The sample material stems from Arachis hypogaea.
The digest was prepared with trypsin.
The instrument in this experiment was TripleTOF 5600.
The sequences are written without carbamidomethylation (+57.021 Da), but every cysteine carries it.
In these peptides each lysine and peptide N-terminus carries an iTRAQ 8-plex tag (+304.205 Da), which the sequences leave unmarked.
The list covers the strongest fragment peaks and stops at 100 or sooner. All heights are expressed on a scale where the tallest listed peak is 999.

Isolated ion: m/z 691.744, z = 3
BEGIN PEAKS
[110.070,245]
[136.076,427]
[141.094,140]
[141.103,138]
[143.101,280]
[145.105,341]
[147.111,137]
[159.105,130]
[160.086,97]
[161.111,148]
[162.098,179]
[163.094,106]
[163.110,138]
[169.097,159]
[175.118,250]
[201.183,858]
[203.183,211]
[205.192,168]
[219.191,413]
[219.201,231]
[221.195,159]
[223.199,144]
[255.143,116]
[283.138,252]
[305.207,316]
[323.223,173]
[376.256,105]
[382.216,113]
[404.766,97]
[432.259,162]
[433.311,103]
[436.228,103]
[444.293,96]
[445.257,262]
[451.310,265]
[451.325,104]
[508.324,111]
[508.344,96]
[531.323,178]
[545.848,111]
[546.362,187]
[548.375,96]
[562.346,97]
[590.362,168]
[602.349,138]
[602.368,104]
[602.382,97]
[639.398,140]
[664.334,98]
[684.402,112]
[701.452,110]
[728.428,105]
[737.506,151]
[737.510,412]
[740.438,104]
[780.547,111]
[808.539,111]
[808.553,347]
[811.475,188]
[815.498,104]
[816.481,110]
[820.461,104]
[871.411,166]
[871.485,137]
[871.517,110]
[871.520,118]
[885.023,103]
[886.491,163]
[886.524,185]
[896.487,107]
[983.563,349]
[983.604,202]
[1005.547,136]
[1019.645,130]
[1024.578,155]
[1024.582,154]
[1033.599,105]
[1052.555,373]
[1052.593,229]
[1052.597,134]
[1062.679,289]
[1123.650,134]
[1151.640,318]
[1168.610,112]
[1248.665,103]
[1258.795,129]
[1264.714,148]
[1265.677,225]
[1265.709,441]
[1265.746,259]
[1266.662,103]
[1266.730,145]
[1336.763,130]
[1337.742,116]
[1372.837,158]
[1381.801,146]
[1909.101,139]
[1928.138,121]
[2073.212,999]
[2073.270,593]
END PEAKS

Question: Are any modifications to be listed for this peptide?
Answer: No.

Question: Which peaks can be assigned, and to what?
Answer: y1 +R = 175.118; y4 +GIS = 432.259; y5 +V = 531.323; y6 +A = 602.368; y9 +ANV = 886.524; y10 +P = 983.563; y14 = 1265.709; b1 +K = 737.510; b2 +A = 808.553; b5 +PGG = 1019.645; b6++ +A = 545.848; b8 +PA = 1258.795; b9 +N = 1372.837; y7-NH3 = 684.402; y14-NH3 = 1248.665; b3-H2O++ = 444.293; a2 = 780.547

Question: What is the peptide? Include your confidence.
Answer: KAPGGAPANVAVGISR [almost certain]

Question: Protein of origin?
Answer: fructokinase (Ahy_A07g032155, A0A445C634), residues 97 to 112; number of other genes with the same peptide: 4.

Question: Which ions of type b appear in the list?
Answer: b1, b2, b5, b6, b8 and b9.